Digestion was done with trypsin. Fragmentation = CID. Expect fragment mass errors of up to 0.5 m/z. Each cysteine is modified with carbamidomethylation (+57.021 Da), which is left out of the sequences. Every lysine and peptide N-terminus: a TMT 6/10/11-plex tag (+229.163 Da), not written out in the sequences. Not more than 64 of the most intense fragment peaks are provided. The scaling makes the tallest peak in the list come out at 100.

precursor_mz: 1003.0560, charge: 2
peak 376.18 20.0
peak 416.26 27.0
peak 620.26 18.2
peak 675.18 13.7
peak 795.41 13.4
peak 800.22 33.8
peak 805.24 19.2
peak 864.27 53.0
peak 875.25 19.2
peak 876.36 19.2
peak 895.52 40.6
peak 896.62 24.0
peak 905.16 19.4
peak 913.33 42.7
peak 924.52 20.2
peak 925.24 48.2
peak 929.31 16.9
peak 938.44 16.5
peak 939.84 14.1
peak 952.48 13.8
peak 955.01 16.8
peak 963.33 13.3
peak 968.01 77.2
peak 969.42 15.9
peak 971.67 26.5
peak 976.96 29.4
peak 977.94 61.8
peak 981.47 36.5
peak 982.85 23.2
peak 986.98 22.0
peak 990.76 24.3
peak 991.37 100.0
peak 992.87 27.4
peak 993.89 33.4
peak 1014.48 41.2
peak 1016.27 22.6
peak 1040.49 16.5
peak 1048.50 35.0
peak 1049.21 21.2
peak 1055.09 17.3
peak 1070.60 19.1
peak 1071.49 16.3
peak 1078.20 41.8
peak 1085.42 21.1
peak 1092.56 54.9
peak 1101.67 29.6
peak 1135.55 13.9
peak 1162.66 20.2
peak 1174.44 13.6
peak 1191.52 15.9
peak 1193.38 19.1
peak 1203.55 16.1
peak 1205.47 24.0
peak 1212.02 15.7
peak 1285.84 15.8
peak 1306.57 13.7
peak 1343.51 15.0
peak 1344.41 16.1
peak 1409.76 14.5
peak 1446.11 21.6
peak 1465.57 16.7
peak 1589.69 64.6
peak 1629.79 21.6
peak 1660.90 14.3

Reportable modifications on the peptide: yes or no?
No, none.

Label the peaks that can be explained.
y(1) +K (376.18) | y(6) (991.37) | y(7) +T (1092.56) | y(8) +L (1205.47) | y(9) +T (1306.57) | y(11) +PW (1589.69) | y(11)^2 (795.41) | y(12) +A (1660.90) | b(2) +DA (416.26) | b(5) +PWT (800.22) | b(6) +L (913.33) | b(7) +T (1014.48) | b(12) (1629.79) | prec-H2O^2 (993.89)

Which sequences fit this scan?
DAPWTLTPEFLEK - very high, 99%

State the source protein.
Choline-phosphate cytidylyltransferase B (Pcyt1b, Q811Q9), residues 148 to 160.